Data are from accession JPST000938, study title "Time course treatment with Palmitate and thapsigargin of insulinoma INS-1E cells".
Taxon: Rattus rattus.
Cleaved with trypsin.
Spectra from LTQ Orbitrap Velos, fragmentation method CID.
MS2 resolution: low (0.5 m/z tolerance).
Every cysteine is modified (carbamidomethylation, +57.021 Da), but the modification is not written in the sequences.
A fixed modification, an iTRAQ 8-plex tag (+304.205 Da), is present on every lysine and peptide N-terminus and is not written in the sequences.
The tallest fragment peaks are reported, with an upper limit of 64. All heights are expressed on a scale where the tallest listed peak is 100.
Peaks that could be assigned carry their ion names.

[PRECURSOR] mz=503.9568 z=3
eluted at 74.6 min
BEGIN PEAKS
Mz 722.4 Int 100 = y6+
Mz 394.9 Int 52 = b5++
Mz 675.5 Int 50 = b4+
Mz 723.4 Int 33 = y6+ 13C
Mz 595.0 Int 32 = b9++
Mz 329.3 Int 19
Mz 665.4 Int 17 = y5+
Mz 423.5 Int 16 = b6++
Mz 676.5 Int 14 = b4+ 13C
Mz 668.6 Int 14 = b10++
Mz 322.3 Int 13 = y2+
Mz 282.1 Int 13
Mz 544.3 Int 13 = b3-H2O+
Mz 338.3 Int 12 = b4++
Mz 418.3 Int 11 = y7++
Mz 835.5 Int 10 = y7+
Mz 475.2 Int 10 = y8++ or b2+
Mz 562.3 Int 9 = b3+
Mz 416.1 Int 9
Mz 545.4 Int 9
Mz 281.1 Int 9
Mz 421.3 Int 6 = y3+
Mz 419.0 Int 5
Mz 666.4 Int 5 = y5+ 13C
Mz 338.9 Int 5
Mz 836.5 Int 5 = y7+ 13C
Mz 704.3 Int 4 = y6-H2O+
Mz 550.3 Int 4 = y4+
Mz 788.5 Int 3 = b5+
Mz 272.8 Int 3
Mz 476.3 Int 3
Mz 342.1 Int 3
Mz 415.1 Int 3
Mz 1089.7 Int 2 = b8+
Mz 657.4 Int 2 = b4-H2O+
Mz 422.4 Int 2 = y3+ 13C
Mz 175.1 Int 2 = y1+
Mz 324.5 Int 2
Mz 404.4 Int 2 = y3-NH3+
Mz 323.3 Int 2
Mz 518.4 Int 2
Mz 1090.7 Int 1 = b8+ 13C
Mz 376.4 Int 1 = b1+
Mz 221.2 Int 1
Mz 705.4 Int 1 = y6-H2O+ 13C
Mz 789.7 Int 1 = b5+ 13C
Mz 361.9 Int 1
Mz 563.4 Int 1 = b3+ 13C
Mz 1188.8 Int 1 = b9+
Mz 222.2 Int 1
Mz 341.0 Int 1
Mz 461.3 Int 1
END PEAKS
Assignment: AVSILGDEVFR [very strong]
Modifications: only the fixed ones | Elemental formula: C61[13C]7H112N17[15N]O20 | Precursor error: -1.3 ppm | Residues the ladder does not order: V2-S3